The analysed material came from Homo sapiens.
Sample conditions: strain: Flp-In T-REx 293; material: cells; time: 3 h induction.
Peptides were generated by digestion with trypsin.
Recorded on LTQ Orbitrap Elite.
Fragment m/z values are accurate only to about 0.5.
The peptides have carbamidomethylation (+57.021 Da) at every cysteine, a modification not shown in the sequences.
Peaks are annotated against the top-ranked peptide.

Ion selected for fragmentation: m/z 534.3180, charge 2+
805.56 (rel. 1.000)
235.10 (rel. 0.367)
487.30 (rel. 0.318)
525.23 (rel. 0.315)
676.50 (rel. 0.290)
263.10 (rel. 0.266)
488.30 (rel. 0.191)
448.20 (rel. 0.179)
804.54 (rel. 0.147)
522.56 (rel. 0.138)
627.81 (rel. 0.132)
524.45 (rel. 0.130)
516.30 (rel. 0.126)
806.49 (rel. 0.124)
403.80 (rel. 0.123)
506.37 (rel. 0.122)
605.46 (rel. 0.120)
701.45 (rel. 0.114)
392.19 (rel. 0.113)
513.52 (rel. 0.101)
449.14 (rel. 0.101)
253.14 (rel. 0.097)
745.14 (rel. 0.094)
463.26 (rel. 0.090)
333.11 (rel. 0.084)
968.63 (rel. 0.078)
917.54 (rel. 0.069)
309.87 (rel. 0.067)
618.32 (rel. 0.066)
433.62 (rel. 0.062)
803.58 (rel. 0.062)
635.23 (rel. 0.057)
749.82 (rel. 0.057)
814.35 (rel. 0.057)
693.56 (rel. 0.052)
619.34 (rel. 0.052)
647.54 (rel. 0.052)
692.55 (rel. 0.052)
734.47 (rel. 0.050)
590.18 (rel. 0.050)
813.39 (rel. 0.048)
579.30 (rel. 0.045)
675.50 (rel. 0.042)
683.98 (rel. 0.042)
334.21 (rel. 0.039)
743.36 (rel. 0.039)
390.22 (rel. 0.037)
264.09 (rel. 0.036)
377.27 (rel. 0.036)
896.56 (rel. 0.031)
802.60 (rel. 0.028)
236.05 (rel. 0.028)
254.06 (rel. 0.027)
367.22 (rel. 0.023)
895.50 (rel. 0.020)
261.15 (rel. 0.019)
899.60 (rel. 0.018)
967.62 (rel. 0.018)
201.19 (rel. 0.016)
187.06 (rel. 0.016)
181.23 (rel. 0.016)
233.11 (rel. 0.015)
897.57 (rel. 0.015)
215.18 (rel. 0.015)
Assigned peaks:
y3 +LLK[Label:2H(4)]	377.27
y4 +E	506.37
y5 +V	605.46
y6 +A	676.50
y7 +E	805.56
y8 +Y	968.63
b2 +VY	263.10
b3 +E	392.19
b4 +A	463.26
b7 +VEL	804.54
b8 +L	917.54
b8-H2O	899.60
a2	235.10
parent-H2O^2	525.23
y7 13C	806.49
Potential peptides:
1. VYEAVELLK[Label:2H(4)] (confident)
Error: +0.2 ppm; Backbone bonds with an ion: 8 of 8; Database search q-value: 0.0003; Measured neutral mass: 1066.621 Da; Residues the ladder does not order: none